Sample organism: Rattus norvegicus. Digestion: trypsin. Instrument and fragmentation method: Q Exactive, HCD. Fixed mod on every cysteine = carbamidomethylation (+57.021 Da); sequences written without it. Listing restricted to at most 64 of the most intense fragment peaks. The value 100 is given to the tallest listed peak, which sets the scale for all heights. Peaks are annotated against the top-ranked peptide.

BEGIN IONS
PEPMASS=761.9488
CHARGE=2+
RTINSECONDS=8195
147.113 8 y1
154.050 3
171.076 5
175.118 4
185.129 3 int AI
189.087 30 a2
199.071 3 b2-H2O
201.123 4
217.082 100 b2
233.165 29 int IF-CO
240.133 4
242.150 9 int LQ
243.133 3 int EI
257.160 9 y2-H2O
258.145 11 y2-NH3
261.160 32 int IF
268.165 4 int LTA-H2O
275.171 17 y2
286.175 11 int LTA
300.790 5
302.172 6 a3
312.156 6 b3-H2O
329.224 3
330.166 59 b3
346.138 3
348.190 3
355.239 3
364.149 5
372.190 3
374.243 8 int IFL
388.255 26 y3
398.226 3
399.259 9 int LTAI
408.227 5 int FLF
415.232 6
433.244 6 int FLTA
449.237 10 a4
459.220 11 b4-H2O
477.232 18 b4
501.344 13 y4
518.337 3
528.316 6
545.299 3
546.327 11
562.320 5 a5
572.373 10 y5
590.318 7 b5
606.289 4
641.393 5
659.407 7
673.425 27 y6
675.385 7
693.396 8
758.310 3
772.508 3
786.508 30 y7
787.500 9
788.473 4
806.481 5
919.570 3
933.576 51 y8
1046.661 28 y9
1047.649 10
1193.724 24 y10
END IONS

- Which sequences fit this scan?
  SEIFLFLTAILQK (prob. 99%)

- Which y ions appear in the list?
  y1, y2, y3, y4, y5, y6, y7, y8, y9 and y10.

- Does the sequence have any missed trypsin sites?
  No site was missed.